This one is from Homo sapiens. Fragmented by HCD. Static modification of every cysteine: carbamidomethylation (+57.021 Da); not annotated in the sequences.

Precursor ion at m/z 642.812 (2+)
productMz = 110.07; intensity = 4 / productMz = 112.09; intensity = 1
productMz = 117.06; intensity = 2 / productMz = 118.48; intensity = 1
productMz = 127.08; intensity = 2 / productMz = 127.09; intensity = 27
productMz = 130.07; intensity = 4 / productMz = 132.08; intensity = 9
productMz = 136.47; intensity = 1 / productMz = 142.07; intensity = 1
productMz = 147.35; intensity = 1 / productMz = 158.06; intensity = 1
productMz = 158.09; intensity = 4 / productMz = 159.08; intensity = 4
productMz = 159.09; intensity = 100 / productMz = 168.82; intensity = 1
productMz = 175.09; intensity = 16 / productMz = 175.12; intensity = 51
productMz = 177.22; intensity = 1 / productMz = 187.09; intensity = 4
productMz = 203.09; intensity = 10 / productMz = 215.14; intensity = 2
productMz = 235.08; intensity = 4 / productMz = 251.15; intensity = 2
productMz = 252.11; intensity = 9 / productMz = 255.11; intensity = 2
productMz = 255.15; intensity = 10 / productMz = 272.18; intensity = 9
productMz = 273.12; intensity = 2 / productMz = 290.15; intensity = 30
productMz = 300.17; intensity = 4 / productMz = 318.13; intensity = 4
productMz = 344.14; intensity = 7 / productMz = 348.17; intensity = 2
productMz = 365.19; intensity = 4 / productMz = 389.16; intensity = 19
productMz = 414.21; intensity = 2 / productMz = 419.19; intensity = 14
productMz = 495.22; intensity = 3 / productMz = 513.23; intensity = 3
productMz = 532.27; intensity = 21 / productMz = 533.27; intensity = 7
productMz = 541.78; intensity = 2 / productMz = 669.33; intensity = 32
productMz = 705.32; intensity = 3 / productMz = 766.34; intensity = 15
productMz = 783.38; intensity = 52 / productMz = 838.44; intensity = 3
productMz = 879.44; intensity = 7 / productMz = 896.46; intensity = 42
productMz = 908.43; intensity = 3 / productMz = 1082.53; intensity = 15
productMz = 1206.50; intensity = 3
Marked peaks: y1 175.12, y2 290.15, y3 419.19, y4 532.27, y5 669.33, y6 783.38, y7 896.46, y8 2+ 541.78, b2 203.09, b3 389.16, y1-NH3 158.09, y2-NH3 273.12, y6-NH3 766.34, y7-NH3 879.44, a2 175.09, int(HL) 251.15, int(NH) 252.11, int(WL-CO) 272.18, int(WL) 300.17, int(MW) 318.13, int(LNH) 365.19, int(WLN) 414.21, int(HLED) 495.22, imm H 110.07, imm R-NH3 112.09, imm W 159.09
Candidate peptides: {"AMWLNHLEDR": "99%"}
PTMs: none
Molecular formula: C56H85N17O16S
Matched intensity: 79%
Cleavages seen: 8 of 9
Protein: Protein Smaug homolog 1 (SAMD4A, Q9UPU9)